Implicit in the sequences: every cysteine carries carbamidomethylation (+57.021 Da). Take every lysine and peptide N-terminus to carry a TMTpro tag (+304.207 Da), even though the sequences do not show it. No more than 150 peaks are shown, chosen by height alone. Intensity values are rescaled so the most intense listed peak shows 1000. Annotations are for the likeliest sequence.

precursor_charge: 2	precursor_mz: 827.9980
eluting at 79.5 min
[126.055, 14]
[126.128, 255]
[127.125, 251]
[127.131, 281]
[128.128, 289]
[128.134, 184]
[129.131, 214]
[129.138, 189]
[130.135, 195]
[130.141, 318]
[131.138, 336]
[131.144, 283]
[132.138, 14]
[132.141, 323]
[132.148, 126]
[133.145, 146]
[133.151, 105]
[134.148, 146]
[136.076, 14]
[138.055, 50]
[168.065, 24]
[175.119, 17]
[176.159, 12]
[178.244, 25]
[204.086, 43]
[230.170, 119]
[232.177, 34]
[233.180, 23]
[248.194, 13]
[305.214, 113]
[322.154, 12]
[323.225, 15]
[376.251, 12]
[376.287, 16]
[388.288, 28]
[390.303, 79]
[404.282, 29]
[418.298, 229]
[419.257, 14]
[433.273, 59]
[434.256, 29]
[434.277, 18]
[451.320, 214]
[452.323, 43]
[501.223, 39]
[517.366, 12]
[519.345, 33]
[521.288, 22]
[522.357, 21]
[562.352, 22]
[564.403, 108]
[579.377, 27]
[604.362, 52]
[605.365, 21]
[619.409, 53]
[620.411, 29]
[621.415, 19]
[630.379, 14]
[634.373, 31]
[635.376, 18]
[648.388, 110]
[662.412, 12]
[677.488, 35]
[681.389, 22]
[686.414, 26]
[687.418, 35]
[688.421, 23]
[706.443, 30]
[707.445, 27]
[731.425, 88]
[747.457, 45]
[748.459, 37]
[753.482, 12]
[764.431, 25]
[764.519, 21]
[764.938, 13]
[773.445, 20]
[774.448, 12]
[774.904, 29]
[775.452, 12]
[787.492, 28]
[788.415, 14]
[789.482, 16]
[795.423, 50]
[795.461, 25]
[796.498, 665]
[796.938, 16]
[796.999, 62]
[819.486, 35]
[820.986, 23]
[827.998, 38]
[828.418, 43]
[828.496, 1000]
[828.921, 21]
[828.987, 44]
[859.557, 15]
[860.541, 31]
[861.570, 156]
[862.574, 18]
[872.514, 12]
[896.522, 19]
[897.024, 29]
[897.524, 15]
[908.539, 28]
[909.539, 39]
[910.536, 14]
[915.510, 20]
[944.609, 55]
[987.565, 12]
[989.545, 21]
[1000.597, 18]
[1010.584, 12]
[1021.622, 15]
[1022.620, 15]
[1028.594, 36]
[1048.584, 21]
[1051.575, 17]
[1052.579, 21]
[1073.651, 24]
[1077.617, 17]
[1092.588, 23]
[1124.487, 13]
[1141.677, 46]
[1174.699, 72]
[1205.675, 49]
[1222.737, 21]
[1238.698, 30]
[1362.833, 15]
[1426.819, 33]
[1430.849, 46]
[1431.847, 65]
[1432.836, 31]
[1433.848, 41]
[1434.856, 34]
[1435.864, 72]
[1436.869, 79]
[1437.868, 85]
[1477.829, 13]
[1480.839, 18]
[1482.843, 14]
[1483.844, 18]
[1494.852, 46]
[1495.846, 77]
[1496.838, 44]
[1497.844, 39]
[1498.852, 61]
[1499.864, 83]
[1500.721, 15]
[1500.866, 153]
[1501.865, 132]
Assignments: 451.320: y1 +K, 579.377: y2 +Q, 908.539: y5 +LSE, 1021.622: y6 +L, 434.256: b1 +E, 521.288: b2 +S, 634.373: b3 +L, 747.457: b4 +L, 860.541: b5 +L, 562.352: y2-17, 819.486: p-17^2, 827.998: p^2, 305.214: intact tag, 126.128: reporter ion, 127.125: reporter ion, 127.131: reporter ion, 128.128: reporter ion, 128.134: reporter ion, 129.131: reporter ion, 129.138: reporter ion, 130.135: reporter ion, 130.141: reporter ion, 131.138: reporter ion, 131.144: reporter ion, 132.138: reporter ion, 132.141: reporter ion, 132.148: reporter ion, 133.145: reporter ion, 133.151: reporter ion, 134.148: reporter ion, 452.323: y1 13C, 635.376: b3 13C, 748.459: b4 13C, 1022.620: y6 13C
Likeliest peptide: ESLLLSEQK (0.90)
PTMs: only the fixed ones
Elemental formula: C61[13C]14H129N13[15N]4O23
Intensity explained: 43%
Bonds covered: 7 of 8
Protein: CD320 antigen (CD320, Q9NPF0)
Stretches of unproven order: S6-E7
Further peaks fit a co-eluting peptide: GAPGVSVDM[Oxidation]NITYM[Oxidation]SPAK/3 at m/z 826.77, with 433.273: b2, 522.357: y2, 619.409: y3, 686.414: b5, 706.443: y4, 773.445: b6, 872.514: b7

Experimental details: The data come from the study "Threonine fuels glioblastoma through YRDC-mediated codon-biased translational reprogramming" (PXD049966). Taxonomy: Homo sapiens. Cell pellets lysed in NP-40 buffer with protease and phosphatase inhibitors; 50 µg protein trypsin-digested, TMTpro labelled, fractionated, and analysed on an Orbitrap Fusion Lumos with MS2 acquisition. Conditions of this sample: strain: GSC456; material: glioblastoma stem cells; health: glioblastoma; fraction: 04. Protein digestion was performed with trypsin. Fragment spectra were generated by HCD and measured on Orbitrap Fusion Lumos.